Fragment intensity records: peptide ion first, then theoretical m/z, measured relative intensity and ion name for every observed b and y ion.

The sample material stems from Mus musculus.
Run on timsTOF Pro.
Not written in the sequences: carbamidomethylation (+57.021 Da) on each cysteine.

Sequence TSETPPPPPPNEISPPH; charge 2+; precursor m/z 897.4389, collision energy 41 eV
318.130 = 100% <b3>
350.182 = 82% <y3>
437.214 = 48% <y4>
613.283 = 62% <b6>
679.341 = 84% <y6>
710.336 = 95% <b7>
890.437 = 59% <y8>
1084.542 = 62% <y10>

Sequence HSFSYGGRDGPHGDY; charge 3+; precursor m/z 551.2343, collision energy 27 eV
297.108 = 36% <y2>
354.130 = 81% <y3>
459.199 = 19% <b4>
491.188 = 51% <y4>
504.220 = 77% <b9^2+>
532.731 = 82% <b10^2+>
581.257 = 100% <b11^2+>
597.252 = 74% <y11^2+>
640.768 = 58% <y12^2+>
649.787 = 74% <b12^2+>
679.283 = 52% <b6>
714.302 = 94% <y13^2+>
757.818 = 93% <y14^2+>
760.290 = 19% <y7>
973.412 = 20% <y9>
1030.434 = 65% <y10>

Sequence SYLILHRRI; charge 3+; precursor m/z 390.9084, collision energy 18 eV
347.727 = 17% <y5^2+>
364.187 = 13% <b3>
404.269 = 27% <y6^2+>
460.811 = 100% <y7^2+>
477.271 = 9% <b4>
542.343 = 33% <y8^2+>
590.355 = 7% <b5>
694.447 = 4% <y5>

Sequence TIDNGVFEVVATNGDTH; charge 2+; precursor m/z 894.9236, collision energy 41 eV
444.209 = 24% <b4>
501.230 = 28% <b5>
543.216 = 10% <y5>
600.299 = 100% <b6>
644.263 = 36% <y6>
715.301 = 45% <y7>
747.367 = 51% <b7>
814.369 = 98% <y8>
876.410 = 28% <b8>
913.437 = 28% <y9>
975.478 = 50% <b9>
1042.480 = 61% <y10>
1074.547 = 17% <b10>

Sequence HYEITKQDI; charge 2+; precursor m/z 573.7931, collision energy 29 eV
301.130 = 53% <b2>
375.187 = 100% <y3>
430.172 = 46% <b3>
503.282 = 58% <y4>
543.256 = 65% <b4>
604.330 = 35% <y5>
644.304 = 64% <b5>
717.414 = 33% <y6>
772.399 = 53% <b6>
846.457 = 73% <y7>
900.457 = 15% <b7>
1009.520 = 62% <y8>
1015.484 = 33% <b8>